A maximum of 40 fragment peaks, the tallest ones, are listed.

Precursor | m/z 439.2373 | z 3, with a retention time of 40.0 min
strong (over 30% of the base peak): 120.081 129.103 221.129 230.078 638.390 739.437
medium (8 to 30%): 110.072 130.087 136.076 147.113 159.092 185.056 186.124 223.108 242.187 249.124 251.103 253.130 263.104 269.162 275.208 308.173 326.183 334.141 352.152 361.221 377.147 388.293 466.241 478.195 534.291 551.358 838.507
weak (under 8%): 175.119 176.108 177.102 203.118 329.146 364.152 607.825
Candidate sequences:
  TFDNVTSYLKK, 99%
Chemical formula: C60H94N14O19
Bond coverage: 10 of 10
From protein: tRNA (guanine-N(7)-)-methyltransferase non-catalytic subunit WDR4 (WDR4, P57081)
Precursor neutral mass: 1314.690 Da
Order taken from the database: none
Ion assignments: [(147.113, "y1"), (275.208, "y2"), (388.293, "y3"), (551.358, "y4"), (638.390, "y5"), (739.437, "y6"), (838.507, "y7"), (534.291, "y9^2"), (607.825, "y10^2"), (249.124, "b2"), (364.152, "b3"), (478.195, "b4"), (129.103, "y1-H2O"), (130.087, "y1-NH3"), (361.221, "y6-H2O^2"), (221.129, "a2"), (223.108, "int SY-CO"), (230.078, "int DN"), (242.187, "int LK"), (251.103, "int SY"), (263.104, "int FD"), (329.146, "int DNV"), (334.141, "int TSY-H2O"), (352.152, "int TSY"), (377.147, "int FDN"), (120.081, "immonium F"), (136.076, "immonium Y")]

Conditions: Taxon: Homo sapiens. Fragmentation was done with HCD.